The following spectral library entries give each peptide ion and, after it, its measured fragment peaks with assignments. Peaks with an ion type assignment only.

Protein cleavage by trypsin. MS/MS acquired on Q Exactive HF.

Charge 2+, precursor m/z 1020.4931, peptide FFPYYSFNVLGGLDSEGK
1746.8458|39 y(16) 13C
1745.8406|21 y(16)
1648.7937|15 y(15)
1485.7247|48 y(14)
1468.7017|4 y(14)-NH3
1322.6647|63 y(13)
1305.6257|7 y(13)-NH3
1235.6296|29 y(12)
1088.5557|45 y(11)
974.5202|33 y(10)
946.9515|3 y(17)++
875.4484|81 y(9)
873.4219|23 y(16)++
864.9139|7 y(16)-NH3++
857.4356|4 y(9)-H2O
772.3313|11 int(PYYSFN)
762.3636|100 y(8)
744.3510|9 y(8)-H2O
705.3417|32 y(7)
658.2882|9 int(PYYSF)
648.3171|8 y(6)
571.2583|9 int(FPYY)
555.2587|3 b(4)
535.2360|24 y(5)
511.2180|15 int(PYYS)
448.2206|4 int(SFNV)
424.1864|39 int(PYY)
420.2098|29 y(4)
392.1964|8 b(3)
343.1608|6 int(GGLD)
315.1667|7 y(3)-H2O
295.1445|25 b(2)
267.1492|57 a(2)
261.1237|82 int(PY)
245.1291|7 int(FP)
235.1075|4 int(SF)
233.1283|87 int(PY-CO)
229.1195|4 int(LD)
228.1333|3 int(LGG)
217.1341|3 int(FP-CO)
207.1131|9 int(SF-CO)
204.1341|23 y(2)
201.1234|3 int(LD-CO)
186.1238|4 y(2)-H2O
147.1130|8 y(1)
Match probability: 99%